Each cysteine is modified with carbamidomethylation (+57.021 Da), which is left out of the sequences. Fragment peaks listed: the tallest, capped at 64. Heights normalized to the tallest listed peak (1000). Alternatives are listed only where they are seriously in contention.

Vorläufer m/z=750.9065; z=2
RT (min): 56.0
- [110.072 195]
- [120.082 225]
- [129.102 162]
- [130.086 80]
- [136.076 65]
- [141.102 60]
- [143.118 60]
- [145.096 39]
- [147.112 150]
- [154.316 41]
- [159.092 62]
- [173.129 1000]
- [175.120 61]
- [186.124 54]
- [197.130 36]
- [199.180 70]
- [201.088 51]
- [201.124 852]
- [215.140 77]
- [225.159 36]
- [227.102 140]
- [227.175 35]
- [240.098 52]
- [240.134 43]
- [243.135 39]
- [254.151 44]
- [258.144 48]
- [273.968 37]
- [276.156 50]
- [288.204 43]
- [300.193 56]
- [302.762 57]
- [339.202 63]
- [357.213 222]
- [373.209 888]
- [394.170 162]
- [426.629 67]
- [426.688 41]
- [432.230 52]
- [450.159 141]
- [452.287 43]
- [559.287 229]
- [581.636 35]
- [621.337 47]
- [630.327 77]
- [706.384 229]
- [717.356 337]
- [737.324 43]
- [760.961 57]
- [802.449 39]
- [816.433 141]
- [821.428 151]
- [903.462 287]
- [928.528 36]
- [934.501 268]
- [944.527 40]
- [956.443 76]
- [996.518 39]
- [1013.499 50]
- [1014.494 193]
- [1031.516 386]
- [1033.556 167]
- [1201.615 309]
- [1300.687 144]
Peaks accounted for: 147.112 y1+; 276.156 y2+; 373.209 y3+; 559.287 y4+; 630.327 y5+; 717.356 y6+; 816.433 y7+; 903.462 y8+; 1031.516 y9+; 1201.615 y11+; 1300.687 y12+; 201.124 b2+; 300.193 b3+; 357.213 b4+; 129.102 y1-H2O+; 130.086 y1-NH3+; 258.144 y2-H2O+; 1013.499 y9-H2O+; 1014.494 y9-NH3+; 339.202 b4-H2O+; 452.287 b5-H2O+; 173.129 a2+; 227.102 internal-PE; 159.092 W immonium
Likeliest peptide: TVVGIQSVSAWPEK, 0.99
Mods: none
Monoisotopic mass: 1499.7984 Da
Precursor mass error: +0.0 ppm
Share of listed intensity explained: 66%
Bond coverage: 12 of 13
Protein: Carnosine dipeptidase 2, isoform A (Cndp2, Q8MT58)
Neutral mass: 1499.798 Da

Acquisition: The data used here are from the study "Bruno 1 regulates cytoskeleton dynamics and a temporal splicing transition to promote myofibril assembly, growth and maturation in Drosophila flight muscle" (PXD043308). The sample was obtained from Drosophila melanogaster. Sample details: material: flight muscle. The digesting enzyme was trypsin. MS instrument: Q Exactive HF | fragmentation: HCD.